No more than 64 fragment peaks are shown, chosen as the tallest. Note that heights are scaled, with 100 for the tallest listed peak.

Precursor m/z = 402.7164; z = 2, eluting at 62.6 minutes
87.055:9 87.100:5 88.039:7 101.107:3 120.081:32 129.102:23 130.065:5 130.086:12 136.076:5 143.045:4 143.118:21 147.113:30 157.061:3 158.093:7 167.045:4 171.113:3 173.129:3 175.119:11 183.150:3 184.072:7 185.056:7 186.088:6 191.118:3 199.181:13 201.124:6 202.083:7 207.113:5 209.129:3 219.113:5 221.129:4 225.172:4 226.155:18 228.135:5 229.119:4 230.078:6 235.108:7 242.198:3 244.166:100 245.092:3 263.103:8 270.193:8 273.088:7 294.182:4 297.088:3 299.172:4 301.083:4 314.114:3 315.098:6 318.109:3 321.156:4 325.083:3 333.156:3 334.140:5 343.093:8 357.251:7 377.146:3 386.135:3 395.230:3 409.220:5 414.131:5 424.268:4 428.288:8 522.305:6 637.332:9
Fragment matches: 147.113 [y1], 244.166 [y2], 357.251 [y3], 428.288 [y4], 230.078 [b2], 377.146 [b3], 129.102 [y1-H2O], 130.086 [y1-NH3], 226.155 [y2-H2O], 87.055 [a1], 202.083 [a2], 191.118 [int FA-CO], 219.113 [int FA], 235.108 [int DF-CO], 263.103 [int DF], 334.140 [int DFA], 88.039 [D immonium], 101.107 [K immonium], 120.081 [F immonium]
Rank 1: NDFALPK, confident
Modified residues: none | Theoretical neutral mass: 803.4178 Da | Intensity explained: 55% | Bonds covered: 5 of 6 | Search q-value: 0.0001 | Protein's organism: Fusobacterium nucleatum | Neutral mass: 803.418 Da

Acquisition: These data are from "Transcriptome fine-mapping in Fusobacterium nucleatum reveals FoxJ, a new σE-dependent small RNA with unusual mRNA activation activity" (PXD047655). Organism: Fusobacterium nucleatum subsp. nucleatum ATCC 23726. The sample: strain: ATCC 23726; material: cells; genome: NZ_CP028109.1. Enzyme used for proteolysis: trypsin. Instrument and fragmentation method: Orbitrap Fusion, HCD.